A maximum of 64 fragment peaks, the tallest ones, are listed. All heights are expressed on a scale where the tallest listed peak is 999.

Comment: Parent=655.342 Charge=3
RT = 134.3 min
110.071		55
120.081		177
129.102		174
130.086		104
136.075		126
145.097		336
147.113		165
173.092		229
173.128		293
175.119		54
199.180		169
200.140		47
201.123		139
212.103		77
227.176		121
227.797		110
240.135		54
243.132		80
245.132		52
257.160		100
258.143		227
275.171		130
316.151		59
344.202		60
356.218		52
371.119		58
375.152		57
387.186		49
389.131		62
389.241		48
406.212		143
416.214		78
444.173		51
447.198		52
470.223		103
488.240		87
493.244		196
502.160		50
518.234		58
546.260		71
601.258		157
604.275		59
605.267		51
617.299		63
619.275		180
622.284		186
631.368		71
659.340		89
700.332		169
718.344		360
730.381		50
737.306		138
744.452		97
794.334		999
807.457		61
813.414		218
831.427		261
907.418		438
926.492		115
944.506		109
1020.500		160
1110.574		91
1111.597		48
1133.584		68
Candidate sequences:
1. TASDLMVLLLLGDESMQK [0.99]
Monoisotopic mass: 1963.0006 Da
Matched intensity: 70%
Residues whose order the peaks leave open: T1-A2, S3-D4
Annotation: 129.102 [y1-H2O]; 130.086 [y1-NH3]; 145.097 [a2]; 147.113 [y1]; 173.092 [b2]; 199.180 [int LL-CO]; 227.176 [int LL]; 245.132 [int LM]; 257.160 [y2-H2O]; 258.143 [y2-NH3]; 275.171 [y2]; 316.151 [int SDL]; 344.202 [int LMV]; 375.152 [b4]; 387.186 [int ASDL]; 389.131 [int GDES]; 406.212 [y3]; 470.223 [b5-H2O]; 488.240 [b5]; 493.244 [y4]; 604.275 [y5-H2O]; 619.275 [b6]; 622.284 [y5]; 700.332 [b7-H2O]; 718.344 [b7]; 730.381 [y13-NH3++]; 737.306 [y6]; 794.334 [y7]; 813.414 [b8-H2O]; 831.427 [b8]; 907.418 [y8]; 944.506 [b9]; 1020.500 [y9]; 1133.584 [y10]

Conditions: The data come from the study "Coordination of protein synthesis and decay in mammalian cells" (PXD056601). The sample comes from Mus musculus. Protease: trypsin. Tandem mass spectra were obtained on Orbitrap Exploris 480 by means of HCD fragmentation.